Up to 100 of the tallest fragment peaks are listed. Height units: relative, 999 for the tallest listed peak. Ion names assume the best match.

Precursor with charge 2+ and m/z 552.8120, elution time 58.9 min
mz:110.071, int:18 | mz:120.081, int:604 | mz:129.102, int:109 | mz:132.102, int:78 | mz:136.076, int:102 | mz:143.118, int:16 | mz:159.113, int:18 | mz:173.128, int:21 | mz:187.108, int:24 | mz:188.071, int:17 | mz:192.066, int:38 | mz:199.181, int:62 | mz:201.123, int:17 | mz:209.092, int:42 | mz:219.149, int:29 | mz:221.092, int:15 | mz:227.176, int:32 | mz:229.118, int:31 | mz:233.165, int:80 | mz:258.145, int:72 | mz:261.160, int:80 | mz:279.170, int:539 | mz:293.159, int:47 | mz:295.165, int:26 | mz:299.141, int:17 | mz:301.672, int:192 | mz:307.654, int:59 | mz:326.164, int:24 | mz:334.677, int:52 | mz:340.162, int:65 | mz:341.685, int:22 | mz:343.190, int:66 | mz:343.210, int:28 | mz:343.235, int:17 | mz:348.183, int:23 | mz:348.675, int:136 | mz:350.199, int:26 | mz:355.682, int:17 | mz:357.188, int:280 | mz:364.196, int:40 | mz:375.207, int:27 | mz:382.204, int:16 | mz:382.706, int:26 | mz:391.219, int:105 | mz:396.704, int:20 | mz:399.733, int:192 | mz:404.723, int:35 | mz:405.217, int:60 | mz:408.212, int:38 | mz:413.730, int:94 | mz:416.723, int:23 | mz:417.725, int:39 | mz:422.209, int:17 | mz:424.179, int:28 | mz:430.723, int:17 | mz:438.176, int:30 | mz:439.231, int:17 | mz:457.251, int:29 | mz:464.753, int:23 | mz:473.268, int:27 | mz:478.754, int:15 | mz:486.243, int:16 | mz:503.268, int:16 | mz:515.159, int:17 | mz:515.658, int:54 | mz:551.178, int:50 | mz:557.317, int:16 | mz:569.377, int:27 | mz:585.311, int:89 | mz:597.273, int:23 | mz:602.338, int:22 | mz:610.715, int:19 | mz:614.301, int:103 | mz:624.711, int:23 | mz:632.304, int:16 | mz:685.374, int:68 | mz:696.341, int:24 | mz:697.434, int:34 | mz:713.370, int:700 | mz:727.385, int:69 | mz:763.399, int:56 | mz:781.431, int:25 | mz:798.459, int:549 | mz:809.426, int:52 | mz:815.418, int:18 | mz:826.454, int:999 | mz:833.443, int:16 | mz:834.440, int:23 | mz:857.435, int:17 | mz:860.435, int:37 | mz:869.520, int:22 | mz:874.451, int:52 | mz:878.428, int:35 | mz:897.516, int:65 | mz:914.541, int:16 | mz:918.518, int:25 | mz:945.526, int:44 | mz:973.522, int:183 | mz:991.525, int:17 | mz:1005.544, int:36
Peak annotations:
132.10: y1 +L
279.17: y2 +F
918.52: y7
1005.54: y8 +S
187.11: b2 +VS
343.21: b3 +R
457.25: b4 +N
585.31: b5 +Q
293.16: b5++
713.37: b6 +Q
357.19: b6++
826.45: b7 +I
413.73: b7++
973.52: b8 +F
261.16: y2-H2O
696.34: b6-NH3
348.18: b6-H2O++
348.68: b6-NH3++
809.43: b7-NH3
404.72: b7-H2O++
405.22: b7-NH3++
478.75: b8-NH3++
159.11: a2
557.32: a5
685.37: a6
798.46: a7
945.53: a8
486.24: SRNQ internal
120.08: F immonium
Shortlist: {"VSRNQQIFL": "99%"}
Modifications: none | Molecular formula: C49H81N15O14 | Monoisotopic mass: 1103.6087 Da | Precursor mass error: +0.6 ppm | Bonds covered: 8 of 8 | Protein's organism: Homo sapiens | Measured neutral mass: 1103.609 Da | Order not shown by the fragments: none

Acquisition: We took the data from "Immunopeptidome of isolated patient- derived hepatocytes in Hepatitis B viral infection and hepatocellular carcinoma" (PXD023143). The biological material was derived from Homo sapiens. Recorded for this sample: extract: HLA-I bound peptides (immunoprecipitation). Measurement was carried out with no protease digestion. Fragmentation: HCD; instrument: Orbitrap Fusion Lumos.